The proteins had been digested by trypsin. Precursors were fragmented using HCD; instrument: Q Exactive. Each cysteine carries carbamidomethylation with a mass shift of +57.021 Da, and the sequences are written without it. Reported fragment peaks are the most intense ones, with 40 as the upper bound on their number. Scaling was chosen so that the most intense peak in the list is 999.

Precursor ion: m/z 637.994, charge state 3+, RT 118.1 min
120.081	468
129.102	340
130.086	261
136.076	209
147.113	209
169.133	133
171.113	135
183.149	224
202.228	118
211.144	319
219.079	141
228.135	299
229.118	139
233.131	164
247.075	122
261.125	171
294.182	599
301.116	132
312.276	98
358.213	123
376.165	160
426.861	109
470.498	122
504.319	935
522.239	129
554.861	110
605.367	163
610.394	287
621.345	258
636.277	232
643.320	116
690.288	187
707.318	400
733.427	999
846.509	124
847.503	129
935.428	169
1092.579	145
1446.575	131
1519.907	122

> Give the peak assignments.
120.081 is immonium F, 129.102 is y1-H2O, 130.086 is y1-NH3, 147.113 is y1, 171.113 is internal IG, 183.149 is internal PL-CO, 211.144 is internal PL, 219.079 is internal DM-CO, 229.118 is internal ID, 233.131 is a2, 247.075 is internal DM, 261.125 is b2, 294.182 is y2, 358.213 is y7-H2O(2+), 504.319 is y4, 522.239 is b4, 605.367 is y5, 636.277 is b5, 643.320 is b6-CH4SO, 690.288 is b6-NH3, 707.318 is b6, 733.427 is y7, 846.509 is y8, 935.428 is b8, 1092.579 is y10

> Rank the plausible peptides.
M(+15.99)IFNNAIDMIGATPLFK
Posterior probability: 99%